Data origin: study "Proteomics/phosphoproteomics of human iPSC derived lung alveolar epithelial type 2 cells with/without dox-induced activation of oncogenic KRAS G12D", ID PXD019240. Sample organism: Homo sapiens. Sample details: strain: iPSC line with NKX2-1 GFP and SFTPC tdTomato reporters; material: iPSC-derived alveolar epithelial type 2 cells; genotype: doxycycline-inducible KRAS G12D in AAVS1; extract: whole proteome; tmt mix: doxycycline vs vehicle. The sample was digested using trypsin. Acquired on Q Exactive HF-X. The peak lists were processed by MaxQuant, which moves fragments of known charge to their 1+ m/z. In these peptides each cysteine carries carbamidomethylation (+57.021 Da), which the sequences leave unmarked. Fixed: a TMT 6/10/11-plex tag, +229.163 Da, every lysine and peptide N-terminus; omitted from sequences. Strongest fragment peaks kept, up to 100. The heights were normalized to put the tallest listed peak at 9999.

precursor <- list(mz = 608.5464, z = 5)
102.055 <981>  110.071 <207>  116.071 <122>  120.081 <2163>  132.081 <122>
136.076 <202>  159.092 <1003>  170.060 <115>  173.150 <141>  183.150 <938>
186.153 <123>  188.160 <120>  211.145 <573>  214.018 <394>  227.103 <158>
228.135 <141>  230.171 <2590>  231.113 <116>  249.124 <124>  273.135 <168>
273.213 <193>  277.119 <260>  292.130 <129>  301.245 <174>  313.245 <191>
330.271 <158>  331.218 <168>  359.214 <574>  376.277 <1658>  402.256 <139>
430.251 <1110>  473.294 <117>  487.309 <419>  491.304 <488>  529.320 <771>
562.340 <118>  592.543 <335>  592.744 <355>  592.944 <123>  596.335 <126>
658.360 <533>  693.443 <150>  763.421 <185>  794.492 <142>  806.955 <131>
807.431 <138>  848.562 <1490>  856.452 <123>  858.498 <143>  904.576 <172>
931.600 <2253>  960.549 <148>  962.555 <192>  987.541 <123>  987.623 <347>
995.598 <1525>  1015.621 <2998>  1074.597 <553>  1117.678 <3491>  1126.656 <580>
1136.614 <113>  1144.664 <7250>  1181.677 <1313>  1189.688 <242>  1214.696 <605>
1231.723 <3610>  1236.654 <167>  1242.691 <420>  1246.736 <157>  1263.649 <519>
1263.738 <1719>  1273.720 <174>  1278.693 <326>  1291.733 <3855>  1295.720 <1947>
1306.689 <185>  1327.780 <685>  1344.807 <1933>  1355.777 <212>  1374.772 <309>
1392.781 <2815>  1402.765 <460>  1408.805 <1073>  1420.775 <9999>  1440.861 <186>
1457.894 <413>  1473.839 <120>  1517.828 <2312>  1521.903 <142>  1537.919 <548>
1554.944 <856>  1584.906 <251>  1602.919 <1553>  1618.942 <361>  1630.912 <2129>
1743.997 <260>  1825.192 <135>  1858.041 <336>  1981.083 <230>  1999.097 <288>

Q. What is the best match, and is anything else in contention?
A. EAVEKEFEPLLNWM[+15.9949]KDK, 0.99

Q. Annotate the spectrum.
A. 1420.775 (b8), 1144.664 (b6), 1291.733 (b7), 1231.723 (y6-CH4SO), 1117.678 (y5-CH4SO), 1015.621 (b5), 1392.781 (a8), 230.171 (whole tag), 1517.828 (b9), 931.600 (y4-CH4SO), 120.081 (imm F), 1630.912 (b10), 1295.720 (y6), 1344.807 (y7-CH4SO), 1263.738 (a7), 376.277 (y1), 1602.919 (a10), 995.598 (y4), 848.562 (y3), 1181.677 (y5), 430.251 (b2), 1408.805 (y7), 159.092 (imm W), 102.055 (imm E), 183.150 (internal PL-CO), 1554.944 (y9-CH4SO), 529.320 (b3), 1126.656 (b6-H2O), 359.214 (b1), 211.145 (internal PL), 658.360 (b4), 491.304 (y2), 1402.765 (b8-H2O), 487.309 (internal EK), 1457.894 (y8-CH4SO), 1618.942 (y9), 987.623 (a5), 1858.041 (b12), 1278.693 (y6-NH3), 1743.997 (b11), 277.119 (internal EF), 763.421 (internal EKEF), 1273.720 (b7-H2O), 331.218 (a1), 227.103 (internal EP), 228.135 (internal LN), 402.256 (a2), 806.955 (b10-H2O^2), 249.124 (internal EF-CO), 473.294 (y2-H2O)

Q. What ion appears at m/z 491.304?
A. The peak at m/z 491.304 is the ion y2, which here means the last 2 residues (DK), charge 1+.